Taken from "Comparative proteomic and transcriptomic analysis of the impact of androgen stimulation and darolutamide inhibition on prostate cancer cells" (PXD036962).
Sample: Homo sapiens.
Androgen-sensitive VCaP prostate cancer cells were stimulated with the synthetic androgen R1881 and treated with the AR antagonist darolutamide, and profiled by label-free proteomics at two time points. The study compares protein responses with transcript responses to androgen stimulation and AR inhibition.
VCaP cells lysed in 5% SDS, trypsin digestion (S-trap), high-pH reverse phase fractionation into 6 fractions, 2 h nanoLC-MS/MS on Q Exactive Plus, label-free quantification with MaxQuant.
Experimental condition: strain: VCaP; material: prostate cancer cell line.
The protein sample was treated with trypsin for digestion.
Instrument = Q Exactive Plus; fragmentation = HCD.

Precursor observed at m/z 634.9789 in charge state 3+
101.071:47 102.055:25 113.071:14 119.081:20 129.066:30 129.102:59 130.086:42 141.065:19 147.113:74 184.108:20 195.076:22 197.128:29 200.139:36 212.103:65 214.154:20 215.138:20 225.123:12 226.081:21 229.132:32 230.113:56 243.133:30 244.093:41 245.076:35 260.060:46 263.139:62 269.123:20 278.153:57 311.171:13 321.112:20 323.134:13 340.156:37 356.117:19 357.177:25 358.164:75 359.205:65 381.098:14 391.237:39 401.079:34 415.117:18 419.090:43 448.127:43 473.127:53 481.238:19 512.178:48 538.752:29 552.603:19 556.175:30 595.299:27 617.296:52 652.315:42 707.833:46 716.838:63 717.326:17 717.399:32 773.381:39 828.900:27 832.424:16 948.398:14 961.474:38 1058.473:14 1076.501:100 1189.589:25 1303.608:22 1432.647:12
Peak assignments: 147.113 y1 +K, 717.399 y6, 359.205 y6 2+, 832.424 y7 +D, 961.474 y8 +E, 481.238 y8 2+, 1076.501 y9 +D, 538.752 y9 2+, 1189.589 y10 +I, 595.299 y10 2+, 652.315 y11 2+ +N, 716.838 y12 2+ +E, 773.381 y13 2+ +I, 129.066 b2 +AG, 230.113 b3 +T, 129.102 y1-H2O, 130.086 y1-NH3, 707.833 y12-H2O 2+, 828.900 y14-NH3 2+, 212.103 b3-H2O, 101.071 a2, 215.138 internal-IE-CO, 225.123 internal-IE-H2O, 226.081 internal-EN-H2O, 243.133 internal-IE, 244.093 internal-EN, 245.076 internal-DE, 357.177 internal-IEN, 102.055 Imm-E
Peptide call: AGTQIENIDEDFRD(-18.01)GLK - 0.80
Observed mass: 1901.915 Da